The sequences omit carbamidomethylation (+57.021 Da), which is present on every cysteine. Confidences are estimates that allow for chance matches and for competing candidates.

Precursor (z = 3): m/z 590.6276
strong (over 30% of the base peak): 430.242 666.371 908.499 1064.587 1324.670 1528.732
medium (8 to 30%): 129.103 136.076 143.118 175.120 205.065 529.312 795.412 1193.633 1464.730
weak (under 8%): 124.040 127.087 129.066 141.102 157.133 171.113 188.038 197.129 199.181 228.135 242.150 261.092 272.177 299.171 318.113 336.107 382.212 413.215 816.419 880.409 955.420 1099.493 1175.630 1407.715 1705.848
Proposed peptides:
- AGLGM(ox)MEGVLEHVPSAR [0.75]
- AGLGMM(ox)EGVLEHVPSAR [0.25]
These differ only in where the modification sits.
Species: Enterobacter cloacae
Assigned peaks for the first candidate: b(2) (129.066), int GL-28 (143.118), int GL (171.113), y(1) (175.120), int VP (197.129), int GM(ox) (205.065), int GLG (228.135), b(3) (242.150), int ME (261.092), b(4) (299.171), int MEG (318.113), int GM(ox)M (336.107), b(5)-64 (382.212), y(4)-17 (413.215), y(4) (430.242), y(5) (529.312), y(6) (666.371), y(7) (795.412), y(8) (908.499), y(10) (1064.587), y(11)-18 (1175.630), y(11) (1193.633), y(12) (1324.670), y(13)-64 (1407.715), y(14)-64 (1464.730), y(14) (1528.732)

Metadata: Sample origin: Enterobacter cloacae. Recorded for this sample: strain: ATCC 23355; material: cell lysate; extract: streptavidin enrichment of click-labelled proteins. The proteins underwent trypsin digestion. Measurements were performed with Q Exactive Plus as the instrument. Multiply charged fragments may be listed at their singly charged m/z, since the data were charge-deconvoluted.